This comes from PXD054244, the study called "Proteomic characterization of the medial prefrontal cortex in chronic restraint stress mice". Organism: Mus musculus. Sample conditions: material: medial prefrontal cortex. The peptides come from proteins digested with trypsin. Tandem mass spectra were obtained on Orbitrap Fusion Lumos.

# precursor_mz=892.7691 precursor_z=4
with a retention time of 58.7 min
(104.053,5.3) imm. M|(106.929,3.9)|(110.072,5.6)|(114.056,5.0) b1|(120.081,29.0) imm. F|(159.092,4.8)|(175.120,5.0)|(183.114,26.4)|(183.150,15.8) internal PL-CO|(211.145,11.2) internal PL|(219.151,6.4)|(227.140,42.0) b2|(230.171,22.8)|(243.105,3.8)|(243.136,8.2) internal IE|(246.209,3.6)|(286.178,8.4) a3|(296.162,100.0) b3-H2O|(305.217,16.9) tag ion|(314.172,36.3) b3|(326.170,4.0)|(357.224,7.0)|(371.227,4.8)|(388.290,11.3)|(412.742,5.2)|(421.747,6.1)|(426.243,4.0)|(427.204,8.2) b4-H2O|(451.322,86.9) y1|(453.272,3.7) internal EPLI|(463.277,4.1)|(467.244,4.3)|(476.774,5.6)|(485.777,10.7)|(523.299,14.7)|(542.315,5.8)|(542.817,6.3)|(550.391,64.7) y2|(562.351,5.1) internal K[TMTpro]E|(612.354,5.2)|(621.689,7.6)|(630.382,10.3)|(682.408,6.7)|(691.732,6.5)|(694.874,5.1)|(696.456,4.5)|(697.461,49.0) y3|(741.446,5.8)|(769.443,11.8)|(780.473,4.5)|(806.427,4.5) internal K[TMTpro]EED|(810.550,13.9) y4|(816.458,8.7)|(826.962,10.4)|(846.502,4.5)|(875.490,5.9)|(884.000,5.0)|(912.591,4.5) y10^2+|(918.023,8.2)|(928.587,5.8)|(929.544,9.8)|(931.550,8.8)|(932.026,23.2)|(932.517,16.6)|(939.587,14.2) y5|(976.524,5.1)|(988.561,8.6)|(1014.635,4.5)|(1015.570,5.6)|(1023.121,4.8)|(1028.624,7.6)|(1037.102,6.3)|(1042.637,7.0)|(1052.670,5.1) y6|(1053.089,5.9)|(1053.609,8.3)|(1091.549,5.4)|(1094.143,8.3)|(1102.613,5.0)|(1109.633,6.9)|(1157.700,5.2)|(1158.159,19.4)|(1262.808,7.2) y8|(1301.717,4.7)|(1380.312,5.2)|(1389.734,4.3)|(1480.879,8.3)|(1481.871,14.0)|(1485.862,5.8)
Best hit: [Acetyl]-ALSMPLNGLK[TMTpro]EEDK[TMTpro]EPLIELFVK[TMTpro]
Estimated probability: 0.99
Alternative assignments: none
Modified residues: acetylation on the N-terminus, a TMTpro tag on K10, a TMTpro tag on K14 and a TMTpro tag on K23; Molecular formula: C145[13C]21H274N30[15N]6O46S; Precursor error: +0.5 ppm; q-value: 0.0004; Precursor neutral mass: 3567.047 Da